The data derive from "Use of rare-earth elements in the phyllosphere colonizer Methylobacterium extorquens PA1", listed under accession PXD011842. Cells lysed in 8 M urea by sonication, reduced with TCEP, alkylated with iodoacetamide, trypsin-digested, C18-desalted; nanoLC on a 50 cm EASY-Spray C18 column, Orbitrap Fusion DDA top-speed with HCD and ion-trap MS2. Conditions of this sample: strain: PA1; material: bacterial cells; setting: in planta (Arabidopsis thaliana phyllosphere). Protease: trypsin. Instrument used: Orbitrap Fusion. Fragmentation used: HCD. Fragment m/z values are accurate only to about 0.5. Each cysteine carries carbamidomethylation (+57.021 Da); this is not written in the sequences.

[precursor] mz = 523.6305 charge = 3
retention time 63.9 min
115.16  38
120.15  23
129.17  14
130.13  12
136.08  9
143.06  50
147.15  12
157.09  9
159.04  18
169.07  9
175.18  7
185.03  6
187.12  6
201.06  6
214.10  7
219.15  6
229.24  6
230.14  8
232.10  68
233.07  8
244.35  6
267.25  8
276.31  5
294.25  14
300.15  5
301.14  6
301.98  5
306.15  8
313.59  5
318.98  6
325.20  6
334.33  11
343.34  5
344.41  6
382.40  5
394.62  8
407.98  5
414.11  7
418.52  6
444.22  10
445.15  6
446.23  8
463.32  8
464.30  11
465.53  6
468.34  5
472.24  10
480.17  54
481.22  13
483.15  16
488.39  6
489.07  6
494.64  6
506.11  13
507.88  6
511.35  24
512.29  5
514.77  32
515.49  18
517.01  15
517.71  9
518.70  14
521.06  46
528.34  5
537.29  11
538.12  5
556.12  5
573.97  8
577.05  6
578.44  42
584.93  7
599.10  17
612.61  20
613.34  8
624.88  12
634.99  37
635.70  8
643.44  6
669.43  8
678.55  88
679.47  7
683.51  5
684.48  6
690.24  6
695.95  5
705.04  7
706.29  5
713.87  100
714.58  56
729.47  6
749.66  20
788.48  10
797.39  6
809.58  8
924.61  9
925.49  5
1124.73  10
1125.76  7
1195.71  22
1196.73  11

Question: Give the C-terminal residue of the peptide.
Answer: The residue is arginine (R).

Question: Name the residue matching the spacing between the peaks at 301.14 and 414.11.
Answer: The distance between the peaks is 112.97, which fits the residue mass of leucine or isoleucine (L/I), 113.08.

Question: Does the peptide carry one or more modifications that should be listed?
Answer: No, there is none to report.

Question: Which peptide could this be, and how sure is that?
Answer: AAASLDLITRLPDGR
Match probability: 0.99
Competing matches: none in contention

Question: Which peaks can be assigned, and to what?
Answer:
a2	115.16
b2	143.06
y1-H2O	157.09
y1	175.18
y2	232.10
b4	301.14
y7^2	407.98
b5	414.11
y4	444.22
y8^2	464.30
precursor-H2O^3	517.71
y9^2	521.06
y10^2	578.44
y11^2	634.99
y12^2	678.55
y13^2	713.87
y14^2	749.66

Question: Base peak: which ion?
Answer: mz=713.87; ion=y13^2; description=the last 13 residues (ASLDLITRLPDGR), charge 2+